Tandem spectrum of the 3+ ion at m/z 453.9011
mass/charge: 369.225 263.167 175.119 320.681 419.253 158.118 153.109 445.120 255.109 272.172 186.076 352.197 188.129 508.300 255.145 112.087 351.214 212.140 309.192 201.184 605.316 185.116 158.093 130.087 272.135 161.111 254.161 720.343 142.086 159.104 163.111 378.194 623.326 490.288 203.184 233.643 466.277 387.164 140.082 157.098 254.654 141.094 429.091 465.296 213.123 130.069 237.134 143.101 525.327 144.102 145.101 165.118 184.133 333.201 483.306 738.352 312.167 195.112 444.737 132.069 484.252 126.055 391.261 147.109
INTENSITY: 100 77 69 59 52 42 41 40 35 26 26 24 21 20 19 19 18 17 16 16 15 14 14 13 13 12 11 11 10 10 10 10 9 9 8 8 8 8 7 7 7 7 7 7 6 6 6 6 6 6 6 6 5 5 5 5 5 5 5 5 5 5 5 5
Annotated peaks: 175.119 is y1; 272.172 is y2; 369.225 is y3; 185.116 is y3²⁺; 525.327 is y4; 263.167 is y4²⁺; 320.681 is y5²⁺; 378.194 is y6²⁺; 419.253 is b1; 605.316 is b3; 720.343 is b4; 158.093 is y1-NH3; 254.161 is y2-H2O; 255.145 is y2-NH3; 351.214 is y3-H2O; 352.197 is y3-NH3; 508.300 is y4-NH3; 254.654 is y4-NH3²⁺; 623.326 is y5-NH3; 312.167 is y5-NH3²⁺; 738.352 is y6-NH3; 391.261 is a1; 195.112 is internal-PP; 272.135 is internal-DR; 387.164 is internal-DDR; 112.087 is immonium R-NH3
First choice: [iTRAQ8plex]-NADDDRPPR (confidence 99%)
Monoisotopic mass: 1358.6845 Da
Protein match: Eukaryotic translation initiation factor 3 subunit A (Eif3a, Q1JU68)
Protein positions: 991-999
Order taken from the database: A2-D3

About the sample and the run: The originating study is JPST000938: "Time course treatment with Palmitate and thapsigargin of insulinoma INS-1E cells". This one is from Rattus rattus. Sample conditions: material: INS-1E insulinoma cells; strain: INS-1E. Proteolytic enzyme: trypsin. Instrument: LTQ Orbitrap Velos, HCD.